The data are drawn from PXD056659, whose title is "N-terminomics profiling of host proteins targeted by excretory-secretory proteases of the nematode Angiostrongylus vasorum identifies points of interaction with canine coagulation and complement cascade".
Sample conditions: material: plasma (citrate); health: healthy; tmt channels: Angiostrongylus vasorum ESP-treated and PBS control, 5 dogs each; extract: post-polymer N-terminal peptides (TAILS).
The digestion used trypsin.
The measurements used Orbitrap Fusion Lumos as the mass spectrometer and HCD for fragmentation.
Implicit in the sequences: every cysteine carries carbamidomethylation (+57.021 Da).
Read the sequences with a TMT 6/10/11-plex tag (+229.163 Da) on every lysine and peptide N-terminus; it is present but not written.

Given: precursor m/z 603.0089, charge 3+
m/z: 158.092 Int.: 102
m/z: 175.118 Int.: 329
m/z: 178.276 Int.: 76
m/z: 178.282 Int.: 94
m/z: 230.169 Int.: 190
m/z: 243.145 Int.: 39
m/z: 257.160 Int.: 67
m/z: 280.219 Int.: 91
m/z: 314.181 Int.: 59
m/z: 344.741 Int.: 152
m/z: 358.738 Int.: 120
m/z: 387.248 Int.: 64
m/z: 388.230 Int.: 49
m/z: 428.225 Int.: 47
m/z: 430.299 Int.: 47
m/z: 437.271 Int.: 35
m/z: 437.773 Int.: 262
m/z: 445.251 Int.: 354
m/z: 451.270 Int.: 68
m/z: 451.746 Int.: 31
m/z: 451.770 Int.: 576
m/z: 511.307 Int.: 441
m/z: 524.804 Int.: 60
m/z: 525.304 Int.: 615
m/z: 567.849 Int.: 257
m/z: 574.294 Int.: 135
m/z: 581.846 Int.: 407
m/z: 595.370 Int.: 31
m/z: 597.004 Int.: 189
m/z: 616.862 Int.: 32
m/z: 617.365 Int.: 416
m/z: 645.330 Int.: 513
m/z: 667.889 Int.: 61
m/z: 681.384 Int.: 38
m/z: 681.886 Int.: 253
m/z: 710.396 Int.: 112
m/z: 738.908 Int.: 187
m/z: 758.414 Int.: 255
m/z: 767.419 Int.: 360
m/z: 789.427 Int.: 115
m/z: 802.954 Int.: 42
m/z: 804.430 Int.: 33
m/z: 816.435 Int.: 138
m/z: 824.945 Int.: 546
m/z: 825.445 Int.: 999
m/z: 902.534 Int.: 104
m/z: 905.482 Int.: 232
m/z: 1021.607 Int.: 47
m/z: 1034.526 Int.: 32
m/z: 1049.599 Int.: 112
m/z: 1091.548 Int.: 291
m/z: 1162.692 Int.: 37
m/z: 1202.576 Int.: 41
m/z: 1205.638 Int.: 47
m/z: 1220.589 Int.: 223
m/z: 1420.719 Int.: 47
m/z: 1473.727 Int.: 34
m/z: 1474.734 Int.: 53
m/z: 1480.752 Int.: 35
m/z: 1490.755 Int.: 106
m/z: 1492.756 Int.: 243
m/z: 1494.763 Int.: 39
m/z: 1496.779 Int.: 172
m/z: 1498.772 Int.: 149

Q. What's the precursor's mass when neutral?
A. Take the m/z, subtract 1.00728, multiply what remains by 3, and you get 1806.005 Da.

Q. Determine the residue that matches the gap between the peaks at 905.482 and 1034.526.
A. The step is 129.044; glutamate (E) has residue mass 129.043 and matches it.

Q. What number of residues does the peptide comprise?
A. Peptide length = 13 residues.

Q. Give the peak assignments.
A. y1 +R = 175.12 | y4 +GGV = 388.23 | y5 +G = 445.25 | y6 +E = 574.29 | y7 +A = 645.33 | y8 +I = 758.41 | y9 +F = 905.48 | y10 +E = 1034.53 | y11 +G = 1091.55 | y12 +E = 1220.59 | b2^2+ +KE = 358.74 | b3^2+ +G = 387.25 | b4 +E = 902.53 | b4^2+ = 451.77 | b5 +F = 1049.60 | b5^2+ = 525.30 | b6 +I = 1162.69 | b6^2+ = 581.85 | b7^2+ +A = 617.37 | b8^2+ +E = 681.89 | b9^2+ +G = 710.40 | b10^2+ +G = 738.91 | b11^2+ +G = 767.42 | y1-NH3 = 158.09 | y2-NH3 = 257.16 | y3-NH3 = 314.18 | y5-NH3 = 428.23 | y12-H2O = 1202.58 | a5 = 1021.61 | prec-H2O^3+ = 597.00 | whole tag = 230.17

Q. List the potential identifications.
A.
1. KEGEFIAEGGGVR (prob. 0.99)